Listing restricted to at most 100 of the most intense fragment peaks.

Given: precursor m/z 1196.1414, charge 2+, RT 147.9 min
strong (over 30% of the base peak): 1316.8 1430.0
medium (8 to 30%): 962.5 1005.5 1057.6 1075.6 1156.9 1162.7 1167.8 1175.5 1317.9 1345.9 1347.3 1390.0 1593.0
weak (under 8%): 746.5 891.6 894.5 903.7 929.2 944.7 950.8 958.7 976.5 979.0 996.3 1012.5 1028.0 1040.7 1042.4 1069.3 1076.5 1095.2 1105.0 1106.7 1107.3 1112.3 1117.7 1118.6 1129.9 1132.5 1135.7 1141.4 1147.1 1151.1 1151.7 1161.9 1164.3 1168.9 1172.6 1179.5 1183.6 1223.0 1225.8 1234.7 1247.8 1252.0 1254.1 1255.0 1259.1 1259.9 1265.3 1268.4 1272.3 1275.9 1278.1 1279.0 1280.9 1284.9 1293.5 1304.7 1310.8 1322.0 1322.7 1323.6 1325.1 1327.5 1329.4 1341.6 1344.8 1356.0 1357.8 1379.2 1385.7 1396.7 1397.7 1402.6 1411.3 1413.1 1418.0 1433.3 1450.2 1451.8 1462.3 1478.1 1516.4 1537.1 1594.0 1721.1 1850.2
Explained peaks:
ion	m/z
y9	1316.8
y10	1430.0
b9	1075.6
b8	962.5
y9+i	1317.9
y11	1593.0
y6	1005.5
b9-H2O	1057.6
b8-H2O	944.7
y12	1721.1
y13	1850.2
b9+i	1076.5
y7	1106.7
y11+i	1594.0
b10	1172.6
Matches:
1. SELLVEQYLPLTEEELEK[TMT6plex]: 0.80
2. something unlisted: 0.20

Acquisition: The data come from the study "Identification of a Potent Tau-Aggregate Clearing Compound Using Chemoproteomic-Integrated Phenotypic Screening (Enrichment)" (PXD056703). The biological material was derived from Homo sapiens. Conditions of this sample: strain: SH-SY5Y; material: cell lysate; extract: streptavidin enrichment of probe-labelled proteins. Digestion protease: trypsin. Instrument used: Orbitrap Fusion Lumos. Fragmentation used: CID. Fragments were measured at unit resolution, so match them within 0.5 m/z.